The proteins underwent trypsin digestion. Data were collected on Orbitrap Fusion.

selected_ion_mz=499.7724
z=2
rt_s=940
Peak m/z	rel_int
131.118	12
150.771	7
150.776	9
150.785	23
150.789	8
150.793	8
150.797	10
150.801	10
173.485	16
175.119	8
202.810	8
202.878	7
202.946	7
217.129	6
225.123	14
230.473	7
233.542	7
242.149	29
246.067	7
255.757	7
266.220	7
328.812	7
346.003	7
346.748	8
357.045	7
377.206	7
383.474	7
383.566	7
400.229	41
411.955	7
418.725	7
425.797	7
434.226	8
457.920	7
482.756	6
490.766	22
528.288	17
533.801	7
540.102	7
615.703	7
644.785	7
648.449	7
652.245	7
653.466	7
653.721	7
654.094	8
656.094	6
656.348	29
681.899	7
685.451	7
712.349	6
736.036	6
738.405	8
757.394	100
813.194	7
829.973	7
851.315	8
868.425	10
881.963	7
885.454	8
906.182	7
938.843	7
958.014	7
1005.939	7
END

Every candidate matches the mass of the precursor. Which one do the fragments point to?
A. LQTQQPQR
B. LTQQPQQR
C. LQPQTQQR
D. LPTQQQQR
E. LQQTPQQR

The answer is A. b and y ions matched to peaks: 7 for A, 4 for B, 4 for C, 2 for D and 5 for E.

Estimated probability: 0.99
Labelled peaks: y1 = 175.119, y3 = 400.229, y4 = 528.288, y5 = 656.348, y6 = 757.394, y7 = 885.454, b2 = 242.149, y7-17 = 868.425, y7-18^2 = 434.226, b2-17 = 225.123, precursor-18^2 = 490.766